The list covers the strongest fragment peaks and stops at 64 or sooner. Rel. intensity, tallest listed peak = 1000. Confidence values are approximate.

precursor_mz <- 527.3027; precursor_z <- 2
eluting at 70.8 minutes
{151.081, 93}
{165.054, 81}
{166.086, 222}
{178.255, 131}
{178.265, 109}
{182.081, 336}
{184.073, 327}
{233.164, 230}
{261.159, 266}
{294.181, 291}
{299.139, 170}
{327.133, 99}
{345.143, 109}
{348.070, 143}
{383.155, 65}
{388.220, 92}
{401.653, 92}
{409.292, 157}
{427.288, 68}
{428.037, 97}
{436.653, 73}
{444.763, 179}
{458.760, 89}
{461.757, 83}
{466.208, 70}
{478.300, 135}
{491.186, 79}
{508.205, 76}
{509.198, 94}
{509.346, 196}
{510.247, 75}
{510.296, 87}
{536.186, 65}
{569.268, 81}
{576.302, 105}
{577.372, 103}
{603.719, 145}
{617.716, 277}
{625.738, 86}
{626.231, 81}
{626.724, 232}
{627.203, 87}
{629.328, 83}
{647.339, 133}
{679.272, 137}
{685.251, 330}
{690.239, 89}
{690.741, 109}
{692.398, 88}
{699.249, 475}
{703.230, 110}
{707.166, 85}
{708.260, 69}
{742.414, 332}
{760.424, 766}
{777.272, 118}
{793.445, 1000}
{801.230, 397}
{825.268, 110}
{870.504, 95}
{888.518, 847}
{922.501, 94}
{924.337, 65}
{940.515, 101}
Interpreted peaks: 166.086 -> y1 +F | 294.181 -> y2 +K | 478.300 -> y4 +AL | 577.372 -> y5 +V | 692.398 -> y6 +D | 793.445 -> y7 +T | 940.515 -> y8 +F | 261.159 -> b2 +IF | 576.302 -> b5 +TDV | 647.339 -> b6 +A | 760.424 -> b7 +L | 888.518 -> b8 +K | 444.763 -> b8++ | 388.220 -> y7-H2O++ | 922.501 -> y8-H2O | 461.757 -> y8-H2O++ | 629.328 -> b6-H2O | 742.414 -> b7-H2O | 870.504 -> b8-H2O | 233.164 -> a2
Peptide matches:
* IFTDVALKF (prob. 99%)
Theoretical neutral mass: 1052.5906 Da; Mass error: +0.2 ppm; Matched intensity: 46%; Cleavages seen: 8 of 8; Protein: General transcription factor 3C polypeptide 4 (GTF3C4, Q9UKN8); Position in protein: 453-461; Observed mass: 1052.591 Da; Order taken from the database: none

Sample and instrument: The sample comes from Homo sapiens. Sample details: material: brain tumor tissue; clinical group: medulloblastoma; extract: HLA class I immunoprecipitation (W6/32). Which protease was used? None; the peptides were measured undigested. Spectra were acquired by CID fragmentation; the instrument was Orbitrap Fusion Lumos.